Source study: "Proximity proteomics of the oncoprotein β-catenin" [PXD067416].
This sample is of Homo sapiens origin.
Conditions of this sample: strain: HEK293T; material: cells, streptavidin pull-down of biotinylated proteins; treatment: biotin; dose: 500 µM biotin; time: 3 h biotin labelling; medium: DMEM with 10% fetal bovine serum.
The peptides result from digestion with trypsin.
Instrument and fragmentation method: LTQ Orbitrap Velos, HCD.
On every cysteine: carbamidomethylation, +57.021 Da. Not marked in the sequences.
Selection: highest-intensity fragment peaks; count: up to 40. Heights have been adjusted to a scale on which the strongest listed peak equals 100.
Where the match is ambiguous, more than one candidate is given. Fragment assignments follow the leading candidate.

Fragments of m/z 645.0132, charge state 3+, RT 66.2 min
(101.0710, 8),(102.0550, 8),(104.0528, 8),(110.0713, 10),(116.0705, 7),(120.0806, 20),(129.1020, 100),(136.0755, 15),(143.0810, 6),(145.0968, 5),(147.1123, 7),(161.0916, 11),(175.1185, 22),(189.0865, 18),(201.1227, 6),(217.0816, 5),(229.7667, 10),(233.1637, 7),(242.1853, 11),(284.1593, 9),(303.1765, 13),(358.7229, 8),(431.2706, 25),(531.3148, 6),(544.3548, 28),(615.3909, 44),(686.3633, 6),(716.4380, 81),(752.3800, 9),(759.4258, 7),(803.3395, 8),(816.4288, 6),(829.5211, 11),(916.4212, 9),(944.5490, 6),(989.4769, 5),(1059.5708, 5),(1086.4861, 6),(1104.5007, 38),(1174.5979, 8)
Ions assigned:
175.1185	y1 +R
303.1765	y2 +Q
431.2706	y3 +K
544.3548	y4 +L
615.3909	y5 +A
716.4380	y6 +T
358.7229	y6(2+)
829.5211	y7 +I
944.5490	y8 +D
1059.5708	y9 +D
1174.5979	y10 +D
752.3800	y13(2+) +TDL
816.4288	y14(2+) +K
189.0865	b2 +ST
531.3148	b5 +IKT
759.4258	b7 +DL
989.4769	b9 +DD
1104.5007	b10 +D
284.1593	b3-H2O
1086.4861	b10-H2O
161.0916	a2
217.0816	int(TD)
242.1853	int(IK)
101.0710	Imm-Q
Plausible peptides:
1) STIKTDLDDDITALKQR - almost certain
Mods: none
Formula: C81H141N23O31
Precursor error: +0.7 ppm
Explained intensity: 62%
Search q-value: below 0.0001
Precursor neutral mass: 1932.018 Da